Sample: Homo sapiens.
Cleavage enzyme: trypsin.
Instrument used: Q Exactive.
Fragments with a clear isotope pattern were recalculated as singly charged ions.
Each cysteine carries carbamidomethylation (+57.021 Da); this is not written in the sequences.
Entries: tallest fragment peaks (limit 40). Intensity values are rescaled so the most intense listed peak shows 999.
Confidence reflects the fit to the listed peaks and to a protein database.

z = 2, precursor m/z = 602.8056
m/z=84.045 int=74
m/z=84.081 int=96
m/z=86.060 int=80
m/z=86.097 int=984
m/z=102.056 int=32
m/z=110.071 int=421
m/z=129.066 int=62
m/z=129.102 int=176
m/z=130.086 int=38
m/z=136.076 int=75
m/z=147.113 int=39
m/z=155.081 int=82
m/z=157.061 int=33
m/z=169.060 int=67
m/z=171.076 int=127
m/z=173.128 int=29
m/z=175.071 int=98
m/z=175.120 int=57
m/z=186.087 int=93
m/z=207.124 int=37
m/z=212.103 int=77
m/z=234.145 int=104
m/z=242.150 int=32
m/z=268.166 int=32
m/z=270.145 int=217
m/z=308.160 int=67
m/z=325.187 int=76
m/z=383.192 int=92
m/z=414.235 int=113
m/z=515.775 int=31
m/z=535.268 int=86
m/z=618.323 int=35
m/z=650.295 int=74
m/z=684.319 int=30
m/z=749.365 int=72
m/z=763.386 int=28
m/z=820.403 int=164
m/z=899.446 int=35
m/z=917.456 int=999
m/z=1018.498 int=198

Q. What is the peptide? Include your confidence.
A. SSLPGLDTAESK [99%]

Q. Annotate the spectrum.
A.
917.456 y9
86.097 immonium L/I
270.145 b3-H2O
129.102 y1-H2O
820.403 y8
234.145 y2
175.071 b2
84.081 immonium K-NH3
383.192 int. PGLD
535.268 y5
155.081 int. PG
84.045 immonium E-H2O
650.295 y6
147.113 y1
130.086 y1-NH3
899.446 y9-H2O
157.061 b2-H2O
268.166 int. LPG
102.056 immonium E
515.775 y10++
763.386 y7

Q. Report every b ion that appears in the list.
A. b2.

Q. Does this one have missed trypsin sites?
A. The peptide contains none.

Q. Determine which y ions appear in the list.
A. y1, y2, y5, y6, y7, y8, y9 and y10.

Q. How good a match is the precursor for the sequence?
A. The calculated m/z equals 602.8064; accordingly, the error equals -1.4 ppm.